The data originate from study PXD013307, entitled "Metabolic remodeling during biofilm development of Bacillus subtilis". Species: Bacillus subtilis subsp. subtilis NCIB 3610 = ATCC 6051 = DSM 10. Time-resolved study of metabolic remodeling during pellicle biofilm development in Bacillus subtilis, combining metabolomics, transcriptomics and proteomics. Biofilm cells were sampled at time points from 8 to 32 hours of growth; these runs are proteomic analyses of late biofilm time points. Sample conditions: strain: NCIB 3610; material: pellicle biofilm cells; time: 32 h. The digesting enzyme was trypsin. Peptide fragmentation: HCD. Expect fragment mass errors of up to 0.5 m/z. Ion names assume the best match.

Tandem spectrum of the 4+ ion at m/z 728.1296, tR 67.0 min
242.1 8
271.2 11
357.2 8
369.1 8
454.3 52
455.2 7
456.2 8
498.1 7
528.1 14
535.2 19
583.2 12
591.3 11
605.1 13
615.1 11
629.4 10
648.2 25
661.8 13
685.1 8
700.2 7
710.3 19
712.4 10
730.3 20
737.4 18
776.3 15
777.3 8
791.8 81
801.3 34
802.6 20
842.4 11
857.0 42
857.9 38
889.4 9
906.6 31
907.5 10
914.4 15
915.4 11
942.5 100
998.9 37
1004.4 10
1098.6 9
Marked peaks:
b14^2: 791.8
y4: 454.3
b15^2: 857.0
b18^2: 998.9
y7: 801.3
b16^2: 906.6
y6: 730.3
y8: 914.4
b12^2: 661.8
y5 or b6-NH3: 583.2
y8+i: 915.4
y15-NH3^2 or y15-H2O^2: 842.4
y10: 1098.6
y3: 357.2
y2-H2O: 242.1
y4+i: 455.2
ID: SGALRDMVQNHIMQMVALLAM[Oxidation]EPPIK
Est. probability: 0.90
Other contenders: n/a
PTMs: oxidation on M21 | Formula: C125H213N35O36S4 | Explained intensity: 49% | Protein: Glucose-6-phosphate 1-dehydrogenase (zwf, P54547) | Residues: 231-256 | Observed mass: 2908.489 Da | Order not fixed by the main ion series: S1-I12, M13-Q14, A17-L18, M21-E22, P24-K26